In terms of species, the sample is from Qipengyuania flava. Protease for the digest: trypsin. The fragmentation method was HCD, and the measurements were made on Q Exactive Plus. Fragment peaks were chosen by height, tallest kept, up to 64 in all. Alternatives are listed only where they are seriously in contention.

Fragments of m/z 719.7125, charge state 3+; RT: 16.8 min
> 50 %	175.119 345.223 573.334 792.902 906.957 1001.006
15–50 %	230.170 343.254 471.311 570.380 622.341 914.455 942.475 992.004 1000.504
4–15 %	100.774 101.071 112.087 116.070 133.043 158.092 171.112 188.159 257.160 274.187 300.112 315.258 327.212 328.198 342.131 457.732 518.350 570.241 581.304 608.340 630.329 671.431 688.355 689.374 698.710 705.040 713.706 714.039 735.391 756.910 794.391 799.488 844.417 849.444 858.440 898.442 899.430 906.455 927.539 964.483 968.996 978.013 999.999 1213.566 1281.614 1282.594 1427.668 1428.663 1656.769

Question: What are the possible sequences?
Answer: (tmt)-LQVTQQC(cam)RPEDLDAVR
Confidence: secure, 99%

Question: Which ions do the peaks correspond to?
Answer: 345.223 y3 | 906.957 b13²⁺ | 175.119 y1 | 792.902 b11²⁺ | 573.334 y5 | 230.170 cleaved tag | 914.455 y8 | 942.475 b14²⁺ | 343.254 b1 | 471.311 b2 | 570.380 b3 | 622.341 b8²⁺ | 992.004 b15²⁺ | 158.092 y1-NH3 | 714.039 p-NH3³⁺ | 671.431 b4 | 315.258 a1 | 688.355 y6 | 799.488 b5 | 735.391 b10²⁺ | 101.071 Imm-Q | 112.087 Imm-R-NH3 | 257.160 y2-NH3 | 927.539 b6 | 713.706 p-H2O³⁺ | 327.212 y3-H2O | 899.430 y15-NH3²⁺ | 133.043 Imm-C(cam) | 457.732 y8²⁺ | 274.187 y2 | 171.112 int. AV | 1213.566 y10-NH3 | 570.241 int. PEDLD | 342.131 int. PED | 849.444 b12²⁺ | 898.442 b13-NH3²⁺ | 328.198 y3-NH3

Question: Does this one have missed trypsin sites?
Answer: Zero missed sites.

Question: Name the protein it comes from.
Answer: UDP-N-acetylglucosamine--N-acetylmuramyl-(pentapeptide) pyrophosphoryl-undecaprenol N-acetylglucosamine transferase (murG, A0A222EWY9), residues 221 to 236.